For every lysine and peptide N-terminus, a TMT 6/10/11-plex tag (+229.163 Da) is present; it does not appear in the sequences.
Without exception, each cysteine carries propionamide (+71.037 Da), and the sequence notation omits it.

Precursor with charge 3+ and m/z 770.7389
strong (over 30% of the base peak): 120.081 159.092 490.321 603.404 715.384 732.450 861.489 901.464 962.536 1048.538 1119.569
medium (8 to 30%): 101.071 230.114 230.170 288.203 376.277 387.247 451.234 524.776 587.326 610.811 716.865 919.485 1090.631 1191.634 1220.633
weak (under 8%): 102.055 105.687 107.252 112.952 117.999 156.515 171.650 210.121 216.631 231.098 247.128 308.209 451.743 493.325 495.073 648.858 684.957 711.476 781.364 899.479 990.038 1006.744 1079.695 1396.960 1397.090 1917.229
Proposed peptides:
1. EVEQWFATQTEELNK (almost certain)
Modifications: only the fixed ones
Theoretical neutral mass: 2309.1945 Da
Precursor error: +0.2 ppm
Intensity explained: 76%
Bond coverage: 11 of 14
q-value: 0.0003
Fragment matches: 101.071 immonium Q, 102.055 immonium E, 120.081 immonium F, 159.092 immonium W, 230.114 int(TQ), 230.170 cleaved tag, 231.098 int(TE), 376.277 y1, 490.321 y2, 587.326 b3, 603.404 y3, 715.384 b4, 732.450 y4, 861.489 y5, 901.464 b5, 962.536 y6, 1048.538 b6, 1119.569 b7, 1191.634 y8

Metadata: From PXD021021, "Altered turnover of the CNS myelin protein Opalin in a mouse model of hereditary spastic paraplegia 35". The biological material was derived from Mus musculus. Sample conditions: material: brain myelin; mixed conditions: wild type and FA2H knockout at 6, 13 and 17 months. The peptides result from digestion with trypsin. The mass spectrometer used for acquisition was LTQ Orbitrap Velos. Note that fragments of known charge are reported as if singly charged.